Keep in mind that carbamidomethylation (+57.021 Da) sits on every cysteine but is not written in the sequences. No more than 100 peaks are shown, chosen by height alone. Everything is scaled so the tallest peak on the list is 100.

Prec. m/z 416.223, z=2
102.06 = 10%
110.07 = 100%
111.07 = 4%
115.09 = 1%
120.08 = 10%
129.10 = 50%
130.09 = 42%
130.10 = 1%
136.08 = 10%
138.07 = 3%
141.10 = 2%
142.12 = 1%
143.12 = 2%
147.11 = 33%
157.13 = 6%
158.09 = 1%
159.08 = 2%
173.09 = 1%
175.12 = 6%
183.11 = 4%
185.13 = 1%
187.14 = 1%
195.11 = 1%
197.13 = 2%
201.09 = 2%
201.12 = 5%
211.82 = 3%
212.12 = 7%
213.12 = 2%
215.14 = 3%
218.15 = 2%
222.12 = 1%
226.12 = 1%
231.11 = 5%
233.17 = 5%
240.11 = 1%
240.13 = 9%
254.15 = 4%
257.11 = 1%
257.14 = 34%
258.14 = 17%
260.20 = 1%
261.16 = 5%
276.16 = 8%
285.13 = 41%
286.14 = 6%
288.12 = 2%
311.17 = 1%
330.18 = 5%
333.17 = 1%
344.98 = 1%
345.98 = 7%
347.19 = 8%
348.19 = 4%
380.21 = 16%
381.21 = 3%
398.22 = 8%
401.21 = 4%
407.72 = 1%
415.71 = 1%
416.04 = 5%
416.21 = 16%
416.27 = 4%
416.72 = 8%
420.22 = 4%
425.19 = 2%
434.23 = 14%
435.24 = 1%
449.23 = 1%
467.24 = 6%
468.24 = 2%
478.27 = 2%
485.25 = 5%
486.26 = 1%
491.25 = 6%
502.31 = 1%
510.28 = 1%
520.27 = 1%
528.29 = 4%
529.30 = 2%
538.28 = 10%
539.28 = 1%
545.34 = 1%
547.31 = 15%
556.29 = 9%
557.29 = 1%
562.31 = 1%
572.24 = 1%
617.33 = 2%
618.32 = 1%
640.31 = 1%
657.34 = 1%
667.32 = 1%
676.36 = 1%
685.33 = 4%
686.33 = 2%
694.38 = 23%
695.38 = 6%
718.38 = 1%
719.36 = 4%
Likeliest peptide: HFLSAEK
Estimated probability: 99%
Formula: C38H58N10O11 | Bond coverage: 6 of 6 | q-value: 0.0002 | Neutral mass: 830.431 Da | Stretches of unproven order: none
Peak assignments:
147.11,y1
276.16,y2
347.19,y3
434.23,y4
547.31,y5
694.38,y6
285.13,b2
398.22,b3
485.25,b4
556.29,b5
685.33,b6
129.10,y1-18
130.09,y1-17
258.14,y2-18
416.21,y4-18
380.21,b3-18
467.24,b4-18
538.28,b5-18
667.32,b6-18
257.14,a2
528.29,a5
657.34,a6
159.08,internal SA
173.09,internal AE-28
183.11,internal LS-18
201.09,internal AE
201.12,internal LS
233.17,internal FL-28
261.16,internal FL
288.12,internal SAE
330.18,internal FLS-18
348.19,internal FLS
102.06,imm(E)
110.07,imm(H)
120.08,imm(F)
111.07,imm(H) 13C
130.10,y1-18 13C
286.14,b2 13C
381.21,b3-18 13C
468.24,b4-18 13C
539.28,b5-18 13C
557.29,b5 13C
686.33,b6 13C
695.38,y6 13C

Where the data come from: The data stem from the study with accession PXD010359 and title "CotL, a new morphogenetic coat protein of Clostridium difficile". The sample was prepared from Clostridioides difficile 630. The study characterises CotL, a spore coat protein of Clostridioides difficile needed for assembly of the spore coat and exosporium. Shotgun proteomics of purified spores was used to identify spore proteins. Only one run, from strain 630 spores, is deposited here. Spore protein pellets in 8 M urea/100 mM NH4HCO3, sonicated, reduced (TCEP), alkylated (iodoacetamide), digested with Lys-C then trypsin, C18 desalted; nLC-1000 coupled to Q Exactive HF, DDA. Sample conditions: strain: 630; material: spores; extract: total spore proteins, urea 8 M. The peptides come from proteins digested with trypsin. Instrument = Q Exactive HF; fragmentation = HCD.